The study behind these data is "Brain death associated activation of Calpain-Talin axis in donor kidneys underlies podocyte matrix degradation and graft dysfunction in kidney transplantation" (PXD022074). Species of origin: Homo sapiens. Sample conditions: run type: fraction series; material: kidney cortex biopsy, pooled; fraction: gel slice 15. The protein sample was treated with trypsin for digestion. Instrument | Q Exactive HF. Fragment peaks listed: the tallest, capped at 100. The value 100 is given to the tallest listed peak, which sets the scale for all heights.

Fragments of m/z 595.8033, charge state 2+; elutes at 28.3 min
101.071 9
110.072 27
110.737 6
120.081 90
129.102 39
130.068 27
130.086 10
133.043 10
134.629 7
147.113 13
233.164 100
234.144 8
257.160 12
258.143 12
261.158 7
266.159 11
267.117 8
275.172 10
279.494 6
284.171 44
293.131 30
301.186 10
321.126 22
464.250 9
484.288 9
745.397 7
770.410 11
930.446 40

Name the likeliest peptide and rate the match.
FIC[Carbamidomethyl]GTQSIHK
Conf.: 99%

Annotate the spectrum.
147.113,y1
284.171,y2
484.288,y4
770.410,y7
930.446,y8
261.158,b2
129.102,y1-H2O
130.086,y1-NH3
266.159,y2-H2O
233.164,a2
101.071,imm. Q
110.072,imm. H
120.081,imm. F
133.043,imm. C(cam)